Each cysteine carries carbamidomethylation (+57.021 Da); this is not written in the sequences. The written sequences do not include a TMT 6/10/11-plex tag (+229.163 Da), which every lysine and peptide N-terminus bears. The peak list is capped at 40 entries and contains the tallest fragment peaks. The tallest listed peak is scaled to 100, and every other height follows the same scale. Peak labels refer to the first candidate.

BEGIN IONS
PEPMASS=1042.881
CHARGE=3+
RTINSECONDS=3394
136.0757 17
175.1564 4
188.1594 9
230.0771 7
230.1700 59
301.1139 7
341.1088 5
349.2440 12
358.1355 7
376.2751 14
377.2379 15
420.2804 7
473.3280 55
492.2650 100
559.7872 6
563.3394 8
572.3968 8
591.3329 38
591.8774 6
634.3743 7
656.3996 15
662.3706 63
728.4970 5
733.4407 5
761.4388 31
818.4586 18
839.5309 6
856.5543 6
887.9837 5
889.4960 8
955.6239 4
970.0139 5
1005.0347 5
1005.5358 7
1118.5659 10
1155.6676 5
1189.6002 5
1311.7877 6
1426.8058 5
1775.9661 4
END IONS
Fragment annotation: [(136.0757, "imm Y"), (230.0771, "int. ND"), (230.1700, "intact tag"), (301.1139, "int. AND"), (349.2440, "a1"), (358.1355, "int. GAND"), (376.2751, "y1"), (377.2379, "b1"), (473.3280, "y2"), (492.2650, "b2"), (563.3394, "a3"), (572.3968, "y3"), (591.3329, "b3"), (591.8774, "y8++"), (634.3743, "a4"), (656.3996, "y9++"), (662.3706, "b4"), (728.4970, "y4"), (733.4407, "a5"), (761.4388, "b5"), (818.4586, "b6"), (839.5309, "y5-NH3"), (856.5543, "y5"), (887.9837, "y13++"), (889.4960, "b7"), (955.6239, "y6"), (1005.0347, "y15++"), (1005.5358, "y15++ 13C"), (1118.5659, "b9"), (1189.6002, "b10"), (1311.7877, "y9")]
Assignment: FDVAVGANDAYGQYDENLVQRVPK
P(correct): 99%
Monoisotopic mass: 3125.6188 Da
Intensity explained: 92%
Cleavages seen: 18 of 23
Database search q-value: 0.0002
Observed mass: 3125.621 Da

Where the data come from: The proteins had been digested by trypsin.